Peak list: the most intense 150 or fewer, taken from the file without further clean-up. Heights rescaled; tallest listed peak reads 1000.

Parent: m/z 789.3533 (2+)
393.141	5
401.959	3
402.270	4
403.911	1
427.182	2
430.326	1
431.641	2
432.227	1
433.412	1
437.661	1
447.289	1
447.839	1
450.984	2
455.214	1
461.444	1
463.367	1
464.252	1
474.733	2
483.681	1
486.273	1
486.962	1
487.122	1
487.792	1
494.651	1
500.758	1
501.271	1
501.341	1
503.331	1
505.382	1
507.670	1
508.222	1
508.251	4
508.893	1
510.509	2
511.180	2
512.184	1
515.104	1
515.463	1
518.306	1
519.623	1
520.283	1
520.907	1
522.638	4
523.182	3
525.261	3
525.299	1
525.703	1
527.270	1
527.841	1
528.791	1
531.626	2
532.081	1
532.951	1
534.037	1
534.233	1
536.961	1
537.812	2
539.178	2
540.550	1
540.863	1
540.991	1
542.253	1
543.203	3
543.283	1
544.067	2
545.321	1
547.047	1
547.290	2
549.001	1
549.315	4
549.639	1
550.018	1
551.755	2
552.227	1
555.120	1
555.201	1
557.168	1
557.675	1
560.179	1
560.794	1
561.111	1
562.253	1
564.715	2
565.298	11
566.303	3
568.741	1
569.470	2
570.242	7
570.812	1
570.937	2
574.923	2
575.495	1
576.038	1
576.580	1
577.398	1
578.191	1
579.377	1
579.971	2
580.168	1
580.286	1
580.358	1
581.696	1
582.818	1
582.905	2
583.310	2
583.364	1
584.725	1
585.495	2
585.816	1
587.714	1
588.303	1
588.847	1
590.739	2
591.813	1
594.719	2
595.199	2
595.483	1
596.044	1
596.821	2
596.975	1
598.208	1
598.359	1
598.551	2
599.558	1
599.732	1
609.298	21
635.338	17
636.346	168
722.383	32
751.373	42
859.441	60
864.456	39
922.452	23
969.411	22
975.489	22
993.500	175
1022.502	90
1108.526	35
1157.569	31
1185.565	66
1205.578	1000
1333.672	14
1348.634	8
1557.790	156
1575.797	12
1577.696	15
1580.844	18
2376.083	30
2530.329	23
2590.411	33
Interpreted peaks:
m/z 508.251: y4
m/z 609.298: y5 +T
m/z 722.383: y6 +L
m/z 859.441: y7 +H
m/z 1022.502: y8 +Y
m/z 1185.565: y9 +Y
m/z 1348.634: y10 +Y
m/z 393.141: b3 +NDY
m/z 969.411: b7
m/z 539.178: b4-NH3
m/z 1577.696: prec
Proposed sequence: NDYYYHLTAFDR
Confidence in the match: fairly high, 90%
Modifications: none
Mass error: -1.7 ppm
Matched intensity: 14%
Bond coverage: 7 of 11
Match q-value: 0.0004
From protein: Thiamine biosynthesis protein ThiH (thiH, Q185U4)
Species: Clostridioides difficile

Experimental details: Sample source (organism): Clostridioides difficile 630. Recorded for this sample: strain: 630; method: 15N metabolic labelling; ZIC-HILIC fractionation; nanoLC FT-ICR MS/MS. enzyme=trypsin.